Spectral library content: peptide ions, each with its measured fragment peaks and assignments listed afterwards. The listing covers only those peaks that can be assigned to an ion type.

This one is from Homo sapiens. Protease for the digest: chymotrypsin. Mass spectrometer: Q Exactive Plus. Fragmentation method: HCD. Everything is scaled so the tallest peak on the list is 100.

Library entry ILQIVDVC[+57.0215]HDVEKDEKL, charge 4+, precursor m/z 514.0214
> 101.071 25% Q immonium
> 102.055 12% E immonium
> 110.072 25% H immonium
> 132.102 28% y1
> 133.043 16% C(cam) immonium
> 199.181 100% a2
> 227.175 34% b2
> 260.197 18% y2
> 355.235 19% b3
> 371.229 9% y3-H2O
> 389.238 14% y3
> 556.783 10% y9 2+
> 636.798 17% y10 2+
> 686.330 22% y11 2+
> 743.847 44% y12 2+
> 793.379 41% y13 2+
> 849.922 21% y14 2+
> 975.491 10% y8
Reliability: very high

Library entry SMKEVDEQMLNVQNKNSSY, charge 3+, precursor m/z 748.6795
> 101.071 17% Q immonium
> 102.055 7% E immonium
> 104.053 50% M immonium
> 136.076 59% Y immonium
> 182.081 100% y1
> 186.123 15% NV-CO internal
> 191.084 20% a2
> 214.118 8% NV internal
> 219.079 9% b2
> 228.134 21% LN internal
> 229.118 8% EV internal
> 243.108 11% QN internal
> 243.145 14% NK internal
> 269.113 45% y2
> 373.135 11% DEQ internal
> 410.180 10% b7 2+
> 474.209 28% b8 2+
> 476.216 17% b4
> 539.729 15% b9 2+
> 575.285 24% b5
> 596.277 7% b10 2+
> 598.283 20% y5
> 690.311 24% b6
> 695.297 9% y6-NH3
> 702.826 12% b12 2+
> 712.324 36% y6
> 819.354 16% b7
> 822.370 15% y7-H2O
> 823.357 34% y7-NH3
> 840.382 30% y7
> 929.405 10% b8-H2O
> 939.449 18% y8
> 944.952 11% b16 2+
> 947.412 63% b8
> 1036.471 14% y9-NH3
> 1053.495 33% y9
> 1061.432 9% b9-NH3
> 1078.452 49% b9
> 1166.573 9% y10
> 1191.534 13% b10
> 1305.579 12% b11
Reliability: very high

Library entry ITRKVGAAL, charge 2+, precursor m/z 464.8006
> 132.102 59% y1
> 187.144 26% a2
> 200.103 11% GAA internal
> 203.139 56% y2
> 215.137 13% b2
> 290.701 9% b5-H2O 2+
> 363.734 35% b7 2+
> 371.240 10% b3
> 390.249 19% b8-H2O 2+
> 399.253 66% b8 2+
> 408.258 100% y8 2+
> 455.795 19% p-H2O 2+
> 499.335 11% b4
> 598.401 20% b5
> 655.425 17% b6
> 698.462 24% a7
> 714.457 11% y7
> 726.463 56% b7
> 769.500 15% a8
> 797.498 39% b8
> 815.507 28% y8
Reliability: very high

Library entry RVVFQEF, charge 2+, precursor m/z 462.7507
> 101.072 9% Q immonium
> 102.055 18% E immonium
> 120.081 100% F immonium
> 166.086 54% y1
> 256.177 3% b2
> 276.135 5% FQ internal
> 277.118 24% y2-H2O
> 327.250 8% a3
> 355.246 24% b3
> 405.175 3% y3-H2O
> 474.318 12% a4
> 502.313 32% b4
> 602.378 14% a5
> 613.347 3% b5-NH3
> 630.373 35% b5
> 731.421 21% a6
> 742.386 7% b6-NH3
> 759.415 23% b6
Reliability: very high

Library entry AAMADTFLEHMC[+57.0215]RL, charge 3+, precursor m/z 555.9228
> 104.053 100% M immonium
> 110.071 11% H immonium
> 115.087 69% a2
> 120.081 47% F immonium
> 132.102 8% y1
> 143.081 39% b2
> 175.090 41% AM-CO internal
> 187.071 6% AD internal
> 203.085 18% AM internal
> 217.082 7% DT internal
> 221.128 9% TF-CO internal
> 233.164 9% FL-CO internal
> 249.123 11% TF internal
> 261.159 7% FL internal
> 270.108 9% ADT-H2O internal
> 274.122 18% b3
> 288.118 14% ADT internal
> 288.204 7% y2
> 318.111 12% MAD internal
> 346.139 15% DTF-H2O internal
> 358.669 13% y5 2+
> 364.151 7% DTF internal
> 414.186 5% y6-H2O 2+
> 419.159 6% MADT internal
> 423.192 8% y6 2+
> 448.233 18% y3
> 479.733 14% y7 2+
> 553.266 15% y8 2+
> 579.273 35% y4
> 594.790 6% y9-H2O 2+
> 603.791 38% y9 2+
> 652.796 6% y10-NH3 2+
> 661.305 49% y10 2+
> 687.822 12% y11-H2O 2+
> 696.822 80% y11 2+
> 716.331 62% y5
> 753.333 6% y12-H2O 2+
> 762.343 27% y12 2+
> 845.373 65% y6
> 958.458 40% y7
> 1105.525 20% y8
> 1206.568 8% y9
> 1321.611 7% y10
Reliability: very high